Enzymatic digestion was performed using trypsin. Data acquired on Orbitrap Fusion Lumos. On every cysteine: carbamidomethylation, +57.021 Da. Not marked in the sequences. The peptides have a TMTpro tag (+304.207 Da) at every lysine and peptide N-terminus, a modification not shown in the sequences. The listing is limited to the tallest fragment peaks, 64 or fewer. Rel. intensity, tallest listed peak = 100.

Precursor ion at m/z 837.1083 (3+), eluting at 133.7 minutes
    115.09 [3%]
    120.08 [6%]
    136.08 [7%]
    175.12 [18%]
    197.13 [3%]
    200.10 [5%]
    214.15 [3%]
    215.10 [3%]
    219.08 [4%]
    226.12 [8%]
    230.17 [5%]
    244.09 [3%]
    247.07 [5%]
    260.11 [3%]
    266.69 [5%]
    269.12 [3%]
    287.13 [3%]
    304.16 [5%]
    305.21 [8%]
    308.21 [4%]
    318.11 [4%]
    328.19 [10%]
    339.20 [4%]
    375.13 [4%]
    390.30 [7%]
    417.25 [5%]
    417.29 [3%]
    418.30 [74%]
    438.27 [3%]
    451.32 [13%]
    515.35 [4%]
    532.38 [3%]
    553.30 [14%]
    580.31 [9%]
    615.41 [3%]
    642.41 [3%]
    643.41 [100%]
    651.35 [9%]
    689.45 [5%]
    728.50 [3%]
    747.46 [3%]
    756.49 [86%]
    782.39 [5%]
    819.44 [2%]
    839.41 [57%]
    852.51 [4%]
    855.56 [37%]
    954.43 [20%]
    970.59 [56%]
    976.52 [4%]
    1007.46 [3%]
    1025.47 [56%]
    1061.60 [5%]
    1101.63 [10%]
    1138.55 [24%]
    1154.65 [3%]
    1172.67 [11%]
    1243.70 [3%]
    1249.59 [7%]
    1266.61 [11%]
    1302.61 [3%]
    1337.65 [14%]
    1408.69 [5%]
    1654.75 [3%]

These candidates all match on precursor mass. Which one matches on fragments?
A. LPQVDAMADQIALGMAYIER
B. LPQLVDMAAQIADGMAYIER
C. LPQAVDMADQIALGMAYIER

LPQLVDMAAQIADGMAYIER, listed as B. b and y ions that find a matching peak: 10 for A, 23 for B and 10 for C.

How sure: 0.99
Fragment assignments:
y1	175.12
y2	304.16
y3	417.25
y4	580.31
y5	651.35
y6	782.39
y7	839.41
y8	954.43
y9	1025.47
y10	1138.55
y11	1266.61
y12	1337.65
y13	1408.69
y15	1654.75
b1	418.30
b2	515.35
b3	643.41
b4	756.49
b5	855.56
b6	970.59
b7	1101.63
b8	1172.67
b9	1243.70
y2-NH3	287.13
y9-H2O	1007.46
y11-NH3	1249.59
b8-H2O	1154.65
a1	390.30
a3	615.41
a4	728.50
int AQ	200.10
int VD	215.10
int DM-CO	219.08
int PQ	226.12
int ADG	244.09
int DM	247.07
int GMA	260.11
int DMA	318.11
int LVD	328.19
int PQL	339.20
int ADGM	375.13
int PQLV	438.27
int PQLVD	553.30
Y immonium	136.08
tag ion	305.21